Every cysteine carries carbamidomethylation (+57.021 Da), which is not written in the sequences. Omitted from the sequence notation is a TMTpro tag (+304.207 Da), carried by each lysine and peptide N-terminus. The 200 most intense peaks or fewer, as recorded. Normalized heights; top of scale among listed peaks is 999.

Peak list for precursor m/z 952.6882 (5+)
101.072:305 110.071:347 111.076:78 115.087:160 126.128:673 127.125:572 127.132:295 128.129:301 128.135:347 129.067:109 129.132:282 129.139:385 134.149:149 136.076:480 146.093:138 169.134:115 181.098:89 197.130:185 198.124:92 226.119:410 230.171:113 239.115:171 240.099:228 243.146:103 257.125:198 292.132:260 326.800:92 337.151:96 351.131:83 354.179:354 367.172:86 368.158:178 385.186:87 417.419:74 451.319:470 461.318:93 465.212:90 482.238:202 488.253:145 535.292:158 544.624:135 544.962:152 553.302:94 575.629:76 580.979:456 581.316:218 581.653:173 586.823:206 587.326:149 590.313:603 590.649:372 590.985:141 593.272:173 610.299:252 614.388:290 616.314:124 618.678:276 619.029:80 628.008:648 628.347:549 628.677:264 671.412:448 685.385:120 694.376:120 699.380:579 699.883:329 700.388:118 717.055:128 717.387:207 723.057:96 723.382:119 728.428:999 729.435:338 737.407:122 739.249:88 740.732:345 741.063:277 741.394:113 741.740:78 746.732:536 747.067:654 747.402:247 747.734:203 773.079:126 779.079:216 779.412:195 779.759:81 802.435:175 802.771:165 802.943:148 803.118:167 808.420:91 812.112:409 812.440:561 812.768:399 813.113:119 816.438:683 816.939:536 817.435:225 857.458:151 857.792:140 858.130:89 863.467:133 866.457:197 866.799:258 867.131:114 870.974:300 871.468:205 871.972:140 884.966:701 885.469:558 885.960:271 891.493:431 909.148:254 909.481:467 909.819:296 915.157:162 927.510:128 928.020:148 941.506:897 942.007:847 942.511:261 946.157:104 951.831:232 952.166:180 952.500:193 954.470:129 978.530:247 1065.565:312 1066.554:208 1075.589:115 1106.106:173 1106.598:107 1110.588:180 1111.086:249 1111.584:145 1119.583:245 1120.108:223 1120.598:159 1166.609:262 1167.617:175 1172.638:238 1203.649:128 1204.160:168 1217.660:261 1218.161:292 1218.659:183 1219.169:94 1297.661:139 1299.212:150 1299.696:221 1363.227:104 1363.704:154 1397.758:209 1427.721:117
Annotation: [(728.428, "y4"), (941.506, "b13 2+"), (942.007, "b13 2+ iso1"), (884.966, "b12 2+"), (816.438, "b11 2+"), (126.128, "tag reporter"), (747.067, "b17 3+ iso1"), (628.008, "b13 3+"), (590.313, "b12 3+"), (699.380, "b9 2+"), (127.125, "tag reporter"), (812.440, "b19 3+ iso1"), (885.469, "b12 2+ iso1"), (628.347, "b13 3+ iso1"), (746.732, "b17 3+"), (816.939, "b11 2+ iso1"), (136.076, "immonium Y"), (451.319, "y1"), (909.481, "b21 3+ iso1"), (671.412, "y3"), (891.493, "y5"), (226.119, "internal QP"), (812.112, "b19 3+"), (812.768, "b19 3+ iso2"), (129.139, "tag reporter"), (590.649, "b12 3+ iso1"), (354.179, "internal QQP"), (128.135, "tag reporter"), (110.071, "immonium H"), (729.435, "y4 iso1"), (699.883, "b9 2+ iso1"), (1065.565, "y7"), (101.072, "immonium Q"), (128.129, "tag reporter"), (909.819, "b21 3+ iso2"), (127.132, "tag reporter"), (1218.161, "b19 2+ iso1"), (614.388, "y2"), (129.132, "tag reporter"), (628.677, "b13 3+ iso2"), (1166.609, "y8"), (1217.660, "b19 2+"), (942.511, "b13 2+ iso2"), (292.132, "internal YQ"), (866.799, "b20 3+ iso1"), (909.148, "b21 3+"), (610.299, "internal PQQQQ"), (1111.086, "b17-H2O 2+ iso1"), (747.402, "b17 3+ iso2"), (978.530, "y6"), (1119.583, "b17 2+"), (1172.638, "b7"), (817.435, "b11 2+ iso2"), (779.079, "b18 3+"), (1397.758, "b9"), (586.823, "b7 2+"), (747.734, "b17 3+ iso3"), (482.238, "internal QQQP"), (257.125, "internal QQ"), (866.457, "b20 3+"), (779.412, "b18 3+ iso1"), (197.130, "internal PV"), (1218.659, "b19 2+ iso2"), (1110.588, "b17-H2O 2+"), (1167.617, "y8 iso1"), (544.962, "b11 3+ iso1"), (587.326, "b7 2+ iso1"), (134.149, "tag reporter"), (1111.584, "b17-H2O 2+ iso2"), (488.253, "internal PVYQ"), (590.985, "b12 3+ iso2"), (1297.661, "y9"), (544.624, "b11 3+"), (616.314, "internal PVYQQ"), (700.388, "b9 2+ iso2"), (169.134, "internal PV-CO"), (867.131, "b20 3+ iso2"), (1363.227, "b21 2+"), (723.057, "b16 3+"), (553.302, "internal PTSAPV"), (1219.169, "b19 2+ iso3"), (461.318, "b1"), (198.124, "internal QP-CO"), (385.186, "internal QQQ"), (111.076, "immonium H iso1")]
Rank 1: RPTEQQQPQPHHIPTSAPVYQQPQQQQMTSSYGGYK, probability 0.99
Modified residues: only the fixed ones
Theoretical neutral mass: 4758.3858 Da
Matched intensity: 72%
Cleavages seen: 21 of 35
From protein: LIM and SH3 domain protein 1 (Lasp1, Q61792)
Position in protein: 154-189
Organism: Mus musculus

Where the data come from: Taxonomy: Mus musculus. Conditions of this sample: material: medial prefrontal cortex. Proteins were subjected to digestion with trypsin. The measurements were made on Orbitrap Fusion Lumos.